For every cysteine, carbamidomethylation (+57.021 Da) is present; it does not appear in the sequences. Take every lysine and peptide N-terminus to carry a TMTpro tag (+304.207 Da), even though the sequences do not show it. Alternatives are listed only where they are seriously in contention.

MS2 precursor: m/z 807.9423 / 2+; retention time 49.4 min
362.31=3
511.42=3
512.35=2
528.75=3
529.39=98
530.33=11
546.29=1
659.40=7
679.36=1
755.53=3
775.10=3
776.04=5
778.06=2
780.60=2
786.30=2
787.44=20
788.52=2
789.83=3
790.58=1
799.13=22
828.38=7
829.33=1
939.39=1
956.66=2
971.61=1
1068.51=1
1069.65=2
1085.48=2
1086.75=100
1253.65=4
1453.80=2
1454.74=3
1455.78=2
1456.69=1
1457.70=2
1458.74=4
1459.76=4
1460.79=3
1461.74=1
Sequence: GPSLQPSDPSLGR
Certainty: almost certain
Formula: C63[13C]7H116N18[15N]2O23
Calculated monoisotopic mass: 1613.8698 Da
Precursor error: +0.2 ppm
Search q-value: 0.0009
Source protein: Centrosomal protein 20 (CEP20, Q96NB1)
Organism: Homo sapiens
Stretches of unproven order: P2-L4, P6-S7, P9-R13
Explained peaks: 529.39 is y5, 828.38 is y8, 362.31 is b1, 659.40 is b4, 787.44 is b5, 971.61 is b7, 1086.75 is b8, 511.42 is y5-H2O, 799.13 is parent-H2O++, 530.33 is y5 isotope, 788.52 is b5 isotope, 829.33 is y8 isotope

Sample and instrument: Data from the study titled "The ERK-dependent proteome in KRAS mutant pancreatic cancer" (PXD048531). The sample is from Homo sapiens. The study maps ERK-dependent protein and phosphosite changes in KRAS mutant pancreatic cancer cell lines treated with the selective ERK1/2 inhibitor SCH772984 or DMSO for 1 and 24 h. Each cell line forms one TMTpro 16-plex set (quadruplicates per condition and time), fractionated by high-pH reversed phase and analysed for global proteome and Fe-NTA/TiO2-enriched phosphoproteome. Urea lysis, reduction/alkylation, LysC/trypsin digestion, TMTpro 16-plex labelling, high-pH RP fractionation (24 proteome fractions; Fe-NTA then TiO2 phosphoenrichment), nanoLC C18 120 min on Orbitrap Fusion Lumos, SPS-MS3 for proteome, HCD MS2 for phosphoproteome. The sample: material: cultured cells; health: pancreatic ductal adenocarcinoma (KRAS mutant); extract: total peptides (global proteome); multiplexed conditions: SCH772984 1 uM vs vehicle (DMSO), 1 h and 24 h; fraction: 15. Proteins were proteolysed with trypsin. Acquired on Orbitrap Fusion Lumos with CID. The fragment scans are low resolution (about ±0.5 m/z).